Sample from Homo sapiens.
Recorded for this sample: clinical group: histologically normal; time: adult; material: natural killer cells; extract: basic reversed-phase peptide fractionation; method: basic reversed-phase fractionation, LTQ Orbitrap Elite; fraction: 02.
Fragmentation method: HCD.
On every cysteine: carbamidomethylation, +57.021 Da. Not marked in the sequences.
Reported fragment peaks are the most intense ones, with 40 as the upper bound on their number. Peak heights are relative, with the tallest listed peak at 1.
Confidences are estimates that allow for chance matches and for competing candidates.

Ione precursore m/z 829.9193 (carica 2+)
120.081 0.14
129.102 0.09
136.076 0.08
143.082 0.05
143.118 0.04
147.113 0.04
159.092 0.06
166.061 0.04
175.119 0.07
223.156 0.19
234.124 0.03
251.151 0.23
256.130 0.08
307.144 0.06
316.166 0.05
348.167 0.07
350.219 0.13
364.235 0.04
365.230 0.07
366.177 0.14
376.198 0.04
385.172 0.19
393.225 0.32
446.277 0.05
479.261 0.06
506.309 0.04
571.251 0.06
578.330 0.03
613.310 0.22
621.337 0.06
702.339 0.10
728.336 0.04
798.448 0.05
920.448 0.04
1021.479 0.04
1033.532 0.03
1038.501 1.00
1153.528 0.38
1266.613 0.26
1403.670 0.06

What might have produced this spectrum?
[Carbamyl]-VLHIDPNVDYQFR 99%

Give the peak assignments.
y8 at 1038.50, y9 at 1153.53, b3 at 393.23, y10 at 1266.61, internal-LH at 251.15, y4 at 613.31, internal-LH-CO at 223.16, imm(F) at 120.08, internal-HID at 366.18, y11^2 at 702.34, imm(Y) at 136.08, y1 at 175.12, a3 at 365.23, y11 at 1403.67, b5 at 621.34, internal-LHID at 479.26, b1 at 143.08, y5 at 728.34, y8-NH3 at 1021.48, internal-LHI at 364.24, b4 at 506.31

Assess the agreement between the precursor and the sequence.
+1.7 ppm, based on a calculated m/z of 829.9179.

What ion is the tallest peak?
That's y8 at m/z 1038.501, in other words the last 8 residues (PNVDYQFR), charge 1+.